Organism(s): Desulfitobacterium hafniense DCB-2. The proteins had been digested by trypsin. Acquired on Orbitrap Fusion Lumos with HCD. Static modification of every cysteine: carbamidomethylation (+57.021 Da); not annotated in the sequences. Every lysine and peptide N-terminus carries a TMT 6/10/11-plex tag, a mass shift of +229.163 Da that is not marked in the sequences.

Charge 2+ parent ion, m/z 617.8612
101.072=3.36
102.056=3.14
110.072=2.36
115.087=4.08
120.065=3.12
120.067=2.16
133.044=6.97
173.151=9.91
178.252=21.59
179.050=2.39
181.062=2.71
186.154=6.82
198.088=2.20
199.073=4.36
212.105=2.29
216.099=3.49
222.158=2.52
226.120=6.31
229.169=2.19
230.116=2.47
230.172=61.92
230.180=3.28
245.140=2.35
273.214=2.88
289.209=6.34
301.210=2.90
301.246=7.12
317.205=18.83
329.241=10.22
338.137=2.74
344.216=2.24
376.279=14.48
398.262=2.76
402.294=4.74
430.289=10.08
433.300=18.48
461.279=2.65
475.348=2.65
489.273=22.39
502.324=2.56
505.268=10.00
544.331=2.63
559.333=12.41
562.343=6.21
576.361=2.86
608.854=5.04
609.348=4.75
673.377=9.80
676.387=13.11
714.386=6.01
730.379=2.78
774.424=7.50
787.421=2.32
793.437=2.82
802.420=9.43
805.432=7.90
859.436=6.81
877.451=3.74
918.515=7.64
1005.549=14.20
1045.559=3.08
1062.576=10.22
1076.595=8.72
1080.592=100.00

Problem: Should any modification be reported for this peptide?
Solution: No.

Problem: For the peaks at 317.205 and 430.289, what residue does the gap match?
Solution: The residue matching the gap of 113.084 is leucine or isoleucine (L/I), residue mass 113.084.

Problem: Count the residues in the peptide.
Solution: The peptide is 7 residues long.

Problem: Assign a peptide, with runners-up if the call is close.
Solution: SINEEGK
How sure: very high, 99%

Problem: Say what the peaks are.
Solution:
230.172,tag ion
317.205,b1
433.300,y2
376.279,y1
430.289,b2
673.377,b4
802.420,b5
805.432,y5
918.515,y6
774.424,a5
859.436,b6
289.209,a1
562.343,y3
608.854,precursor-H2O++
609.348,precursor-NH3++
402.294,a2
102.056,immonium E
544.331,b3
787.421,y5-H2O

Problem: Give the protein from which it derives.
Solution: DegV family protein (Dhaf_2816, B8FXC1), residues 198 to 204.